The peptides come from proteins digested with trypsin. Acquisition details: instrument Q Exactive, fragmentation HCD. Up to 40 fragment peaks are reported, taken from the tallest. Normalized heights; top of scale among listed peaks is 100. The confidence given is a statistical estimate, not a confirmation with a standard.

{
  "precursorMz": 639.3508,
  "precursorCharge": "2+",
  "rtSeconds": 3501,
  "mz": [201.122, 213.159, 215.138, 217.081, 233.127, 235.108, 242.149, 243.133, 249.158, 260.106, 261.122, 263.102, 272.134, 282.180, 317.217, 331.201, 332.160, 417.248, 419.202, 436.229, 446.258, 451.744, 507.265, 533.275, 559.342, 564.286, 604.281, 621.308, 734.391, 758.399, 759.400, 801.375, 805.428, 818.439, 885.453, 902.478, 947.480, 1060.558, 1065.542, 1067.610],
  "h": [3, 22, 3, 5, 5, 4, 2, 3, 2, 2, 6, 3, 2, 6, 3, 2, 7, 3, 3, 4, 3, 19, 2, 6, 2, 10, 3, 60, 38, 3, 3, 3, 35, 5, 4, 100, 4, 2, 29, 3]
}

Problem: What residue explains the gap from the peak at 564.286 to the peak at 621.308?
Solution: A difference of 57.022 is observed; it matches glycine (G), residue mass 57.021.

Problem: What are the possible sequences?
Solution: VIYPAIGGAFGGR [0.99]

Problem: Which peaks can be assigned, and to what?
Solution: y10 902.478 | y7 621.308 | y8 734.391 | y9 805.428 | y11 1065.542 | b2 213.159 | y10^2 451.744 | y6 564.286 | internal YPA 332.160 | internal PAI 282.180 | internal YP 261.122 | y11^2 533.275 | internal YP-CO 233.127 | y10-NH3 885.453 | y4 436.229 | y4-NH3 419.202 | y7-NH3 604.281 | y5 507.265 | y3-NH3 272.134 | internal AIG 242.149

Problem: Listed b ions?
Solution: b2.

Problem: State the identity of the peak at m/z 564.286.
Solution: Peak m/z 564.286 -> y6: the last 6 residues (GAFGGR), charge 1+.

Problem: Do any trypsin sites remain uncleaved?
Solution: None present.

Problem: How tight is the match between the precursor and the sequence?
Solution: Compared with the calculated m/z (639.3537), the error amounts to -4.5 ppm.